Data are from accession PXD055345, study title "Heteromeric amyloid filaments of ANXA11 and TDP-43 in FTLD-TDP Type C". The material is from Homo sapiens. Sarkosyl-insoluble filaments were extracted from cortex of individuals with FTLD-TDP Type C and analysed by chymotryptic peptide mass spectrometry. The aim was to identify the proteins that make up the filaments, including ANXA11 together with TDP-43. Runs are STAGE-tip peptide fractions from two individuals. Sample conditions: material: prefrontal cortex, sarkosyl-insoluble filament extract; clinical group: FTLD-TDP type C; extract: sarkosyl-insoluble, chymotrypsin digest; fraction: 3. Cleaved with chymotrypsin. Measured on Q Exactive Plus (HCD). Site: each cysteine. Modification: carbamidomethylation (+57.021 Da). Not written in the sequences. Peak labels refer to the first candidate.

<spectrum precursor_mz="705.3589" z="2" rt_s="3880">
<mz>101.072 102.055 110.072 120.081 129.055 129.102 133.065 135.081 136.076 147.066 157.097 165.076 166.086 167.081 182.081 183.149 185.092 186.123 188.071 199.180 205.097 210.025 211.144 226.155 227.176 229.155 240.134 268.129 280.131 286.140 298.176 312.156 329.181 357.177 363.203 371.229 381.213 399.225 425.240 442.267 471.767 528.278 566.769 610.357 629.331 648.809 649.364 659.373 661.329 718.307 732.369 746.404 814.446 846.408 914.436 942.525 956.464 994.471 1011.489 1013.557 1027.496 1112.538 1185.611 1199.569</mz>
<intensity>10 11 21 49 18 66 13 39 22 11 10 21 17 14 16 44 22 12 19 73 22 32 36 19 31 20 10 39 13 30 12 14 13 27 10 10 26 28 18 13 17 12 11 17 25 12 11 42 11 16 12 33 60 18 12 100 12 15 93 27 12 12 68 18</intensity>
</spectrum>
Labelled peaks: 102.055 = imm E | 110.072 = imm H | 120.081 = imm F | 166.086 = y1 | 183.149 = a2 | 211.144 = b2 | 268.129 = PST-H2O internal | 280.131 = y2 | 286.140 = PST internal | 298.176 = b3 | 371.229 = a4 | 381.213 = b4-H2O | 399.225 = b4 | 648.809 = y12²⁺ | 661.329 = PPVHTE internal | 914.436 = y8 | 994.471 = y9-NH3 | 1011.489 = y9 | 1112.538 = y10 | 1199.569 = y11
Best candidate: LPSTPPVHTEANF
ID confidence: 0.99
Not ruled out: none
PTMs: none; Elemental formula: C64H96N16O20; Monoisotopic mass: 1408.6987 Da; Error: +3.2 ppm; Share of listed intensity explained: 32%; Backbone bonds with an ion: 7 of 12; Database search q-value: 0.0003; Protein match: Kinase suppressor of Ras 2 (KSR2, Q6VAB6); Residues: 376-388